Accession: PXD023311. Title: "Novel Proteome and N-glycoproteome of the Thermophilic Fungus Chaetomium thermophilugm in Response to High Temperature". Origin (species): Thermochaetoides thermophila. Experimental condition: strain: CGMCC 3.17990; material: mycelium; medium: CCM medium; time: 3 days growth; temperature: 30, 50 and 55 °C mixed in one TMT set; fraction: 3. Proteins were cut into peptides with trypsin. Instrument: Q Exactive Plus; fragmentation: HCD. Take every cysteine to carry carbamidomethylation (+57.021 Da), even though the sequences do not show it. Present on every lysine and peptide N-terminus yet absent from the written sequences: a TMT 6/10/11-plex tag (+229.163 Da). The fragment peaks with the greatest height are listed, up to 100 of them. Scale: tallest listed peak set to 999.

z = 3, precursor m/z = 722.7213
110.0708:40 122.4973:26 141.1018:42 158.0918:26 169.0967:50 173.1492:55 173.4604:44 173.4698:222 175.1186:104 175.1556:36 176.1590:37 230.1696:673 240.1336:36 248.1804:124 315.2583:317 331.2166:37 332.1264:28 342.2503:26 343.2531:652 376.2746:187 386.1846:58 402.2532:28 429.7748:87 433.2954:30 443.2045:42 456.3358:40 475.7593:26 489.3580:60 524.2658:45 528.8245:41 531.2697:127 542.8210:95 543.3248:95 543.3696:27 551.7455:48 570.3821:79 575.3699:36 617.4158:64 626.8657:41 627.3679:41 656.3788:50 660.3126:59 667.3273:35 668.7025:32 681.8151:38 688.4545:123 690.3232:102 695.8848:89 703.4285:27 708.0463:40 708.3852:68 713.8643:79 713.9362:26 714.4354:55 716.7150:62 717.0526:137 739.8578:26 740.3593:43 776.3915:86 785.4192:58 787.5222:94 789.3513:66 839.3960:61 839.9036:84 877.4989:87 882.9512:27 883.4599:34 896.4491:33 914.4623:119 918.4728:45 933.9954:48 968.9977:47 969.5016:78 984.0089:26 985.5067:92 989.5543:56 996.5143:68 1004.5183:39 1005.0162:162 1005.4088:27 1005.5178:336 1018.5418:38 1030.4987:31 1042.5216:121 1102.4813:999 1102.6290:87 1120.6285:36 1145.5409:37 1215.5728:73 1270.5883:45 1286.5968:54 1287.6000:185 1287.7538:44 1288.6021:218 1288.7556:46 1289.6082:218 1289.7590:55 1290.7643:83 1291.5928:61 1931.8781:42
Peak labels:
ion	m/z
y1	376.2746
y2	489.3580
y3	617.4158
y4	688.4545
y5	787.5222
y9(2+)	695.8848
y13(2+)	882.9512
y14(2+)	918.4728
b1	331.2166
b2	402.2532
b6	776.3915
b8(2+)	524.2658
b10(2+)	690.3232
b11(2+)	739.8578
b13(2+)	839.3960
b8-17	1030.4987
parent-18(3+)	716.7150
parent-17(3+)	717.0526
tag ion	230.1696
b11(2+)+i	740.3593
b13(2+)+i	839.9036
y13(2+)+i	883.4599
Peptide call: TASTADRDNW[Dioxidation]VAQLK
ID confidence: 90%
Other contenders: none found
Modified residues: dioxidation on W10
Formula: C87[13C]8H154N24[15N]2O31
Theoretical neutral mass: 2165.1482 Da
Mass error: -2.8 ppm
Share of listed intensity explained: 23%
Backbone bonds with an ion: 9 of 14
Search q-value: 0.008
Protein match: Meiotic expression up-regulated protein 6 PH domain-containing protein (CTHT_0073550, G0SHV9)
Location: 181-195
Observed mass: 2165.142 Da